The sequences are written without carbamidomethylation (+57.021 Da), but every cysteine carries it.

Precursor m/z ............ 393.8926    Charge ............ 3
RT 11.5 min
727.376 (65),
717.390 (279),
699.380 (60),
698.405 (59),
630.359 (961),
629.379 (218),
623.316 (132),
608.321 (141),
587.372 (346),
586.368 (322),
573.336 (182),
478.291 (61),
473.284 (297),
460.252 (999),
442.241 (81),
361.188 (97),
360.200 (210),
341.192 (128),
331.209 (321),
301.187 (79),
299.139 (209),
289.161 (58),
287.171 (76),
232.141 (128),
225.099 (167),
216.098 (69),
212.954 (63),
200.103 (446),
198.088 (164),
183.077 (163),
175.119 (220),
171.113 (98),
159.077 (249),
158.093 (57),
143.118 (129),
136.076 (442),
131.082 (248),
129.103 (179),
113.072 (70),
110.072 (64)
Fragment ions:
| m/z | ion |
|---|---|
| 175.119 | y1 |
| 629.379 | y5 |
| 478.291 | y8^2 |
| 225.099 | b2 |
| 158.093 | y1-NH3 |
| 110.072 | immonium H |
Potential peptides:
1. SHPTKPFIPR | 90%
Theoretical neutral mass: 1178.6560 Da; Precursor error: -0.0 ppm; Explained intensity: 9%; Bond coverage: 3 of 9; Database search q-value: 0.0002; Taxon: Danio rerio; Measured neutral mass: 1178.656 Da; Order not shown by the fragments: S1-H2, P3-K5, P6-P9

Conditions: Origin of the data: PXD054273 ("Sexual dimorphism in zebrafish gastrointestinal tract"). Taxon: Danio rerio. Cleavage enzyme: trypsin. The instrument in this experiment was Q Exactive HF; ions were fragmented by HCD.